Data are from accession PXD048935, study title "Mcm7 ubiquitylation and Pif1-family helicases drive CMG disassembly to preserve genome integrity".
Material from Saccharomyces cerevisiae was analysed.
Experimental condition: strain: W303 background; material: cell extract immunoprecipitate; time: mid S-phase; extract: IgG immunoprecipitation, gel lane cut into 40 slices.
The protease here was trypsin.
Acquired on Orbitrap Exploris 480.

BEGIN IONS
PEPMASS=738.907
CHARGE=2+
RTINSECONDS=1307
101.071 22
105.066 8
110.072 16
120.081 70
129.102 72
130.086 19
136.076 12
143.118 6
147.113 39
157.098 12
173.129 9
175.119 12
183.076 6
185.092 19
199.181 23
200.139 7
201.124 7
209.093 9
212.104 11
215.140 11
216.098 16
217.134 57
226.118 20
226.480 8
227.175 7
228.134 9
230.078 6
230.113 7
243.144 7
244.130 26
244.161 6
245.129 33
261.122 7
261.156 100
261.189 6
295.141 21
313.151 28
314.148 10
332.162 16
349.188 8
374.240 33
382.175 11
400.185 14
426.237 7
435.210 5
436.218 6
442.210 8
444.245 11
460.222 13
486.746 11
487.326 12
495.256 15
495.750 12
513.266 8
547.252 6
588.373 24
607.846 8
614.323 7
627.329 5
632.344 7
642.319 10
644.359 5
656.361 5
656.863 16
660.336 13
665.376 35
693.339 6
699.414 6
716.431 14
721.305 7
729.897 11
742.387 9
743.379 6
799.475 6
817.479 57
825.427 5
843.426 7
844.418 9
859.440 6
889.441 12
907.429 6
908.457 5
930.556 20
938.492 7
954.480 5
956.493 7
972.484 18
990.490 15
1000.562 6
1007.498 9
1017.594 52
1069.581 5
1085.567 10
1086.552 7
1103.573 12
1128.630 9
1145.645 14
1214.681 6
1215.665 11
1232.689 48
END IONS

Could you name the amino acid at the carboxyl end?
Lysine, i.e. K.

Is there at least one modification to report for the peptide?
Modifications to report: none.

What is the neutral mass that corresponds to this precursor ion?
1475.799 Da [(m/z − 1.00728) × 2].

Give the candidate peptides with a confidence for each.
FPSQSITQTLINK, confident, 99%

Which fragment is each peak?
imm(Q) 101.071
imm(F) 120.081
y1-H2O 129.102
y1-NH3 130.086
y1 147.113
int. PS-CO 157.098
int. SI-CO 173.129
int. PS 185.092
int. LI-CO 199.181
int. IN-CO 200.139
int. SI 201.124
int. TQ-H2O 212.104
int. IT 215.140
int. SQ 216.098
a2 217.134
int. LI 227.175
int. IN 228.134
int. TQ 230.113
y2-H2O 243.144
y2-NH3 244.130
b2 245.129
y2 261.156
int. PSQ-H2O 295.141
int. PSQ 313.151
b3-H2O 314.148
b3 332.162
y3 374.240
int. PSQS 400.185
b4-H2O 442.210
int. ITQT 444.245
b4 460.222
y4 487.326
int. PSQSI 513.266
b5 547.252
y5 588.373
y11-H2O^2 607.846
a6 632.344
y12-NH3^2 656.863
b6 660.336
y12^2 665.376
y6 716.431
precursor-H2O^2 729.897
b7-H2O 743.379
y7-H2O 799.475
y7 817.479
b8 889.441
y8 930.556
b9-H2O 972.484
b9 990.490
y9-NH3 1000.562
y9 1017.594
b10-H2O 1085.567
b10-NH3 1086.552
b10 1103.573
y10-NH3 1128.630
y10 1145.645
y11-H2O 1214.681
y11-NH3 1215.665
y11 1232.689

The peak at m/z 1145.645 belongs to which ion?
The peak at m/z 1145.645 comes from y10, that is, the last 10 residues (QSITQTLINK), charge 1+.

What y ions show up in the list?
y1, y2, y3, y4, y5, y6, y7, y8, y9, y10, y11 and y12.

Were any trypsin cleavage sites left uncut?
No site was missed.

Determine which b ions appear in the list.
b2, b3, b4, b5, b6, b8, b9 and b10.